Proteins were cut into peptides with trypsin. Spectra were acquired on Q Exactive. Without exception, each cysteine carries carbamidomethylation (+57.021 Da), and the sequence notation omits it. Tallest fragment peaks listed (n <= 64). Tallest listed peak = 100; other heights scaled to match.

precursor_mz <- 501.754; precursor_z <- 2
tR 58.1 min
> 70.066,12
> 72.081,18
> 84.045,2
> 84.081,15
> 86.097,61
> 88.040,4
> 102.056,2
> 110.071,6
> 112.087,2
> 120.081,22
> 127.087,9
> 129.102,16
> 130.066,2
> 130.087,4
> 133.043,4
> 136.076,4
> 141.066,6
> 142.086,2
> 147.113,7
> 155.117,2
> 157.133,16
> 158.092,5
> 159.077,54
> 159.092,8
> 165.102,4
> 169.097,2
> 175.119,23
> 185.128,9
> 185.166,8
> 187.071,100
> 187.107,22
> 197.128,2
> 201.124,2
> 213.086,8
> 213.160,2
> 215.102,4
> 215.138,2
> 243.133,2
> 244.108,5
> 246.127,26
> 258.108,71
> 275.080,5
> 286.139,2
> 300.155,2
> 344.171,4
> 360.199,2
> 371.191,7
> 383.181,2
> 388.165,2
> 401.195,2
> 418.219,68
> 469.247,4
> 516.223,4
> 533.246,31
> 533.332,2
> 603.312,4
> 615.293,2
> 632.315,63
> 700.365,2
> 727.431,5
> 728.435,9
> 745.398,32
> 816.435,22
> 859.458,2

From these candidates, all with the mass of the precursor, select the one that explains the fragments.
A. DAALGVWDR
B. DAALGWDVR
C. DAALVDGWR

C, that is, DAALVDGWR. In terms of matched b and y ions, the counts are 7 for A, 7 for B and 9 for C.

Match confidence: high, 99%
Fragment annotation: 72.08 Imm-V; 86.10 Imm-L/I; 88.04 a1; 112.09 Imm-R-NH3; 157.13 internal AL-CO; 158.09 y1-NH3; 159.08 a2; 159.09 Imm-W; 175.12 y1; 185.13 internal AL; 185.17 internal LV-CO; 187.07 b2; 187.11 internal VD-CO; 213.16 internal LV; 215.10 internal VD; 244.11 internal GW; 258.11 b3; 344.17 y2-NH3; 371.19 b4; 401.20 y3-NH3; 418.22 y3; 516.22 y4-NH3; 533.25 y4; 615.29 y5-NH3; 632.32 y5; 745.40 y6; 816.44 y7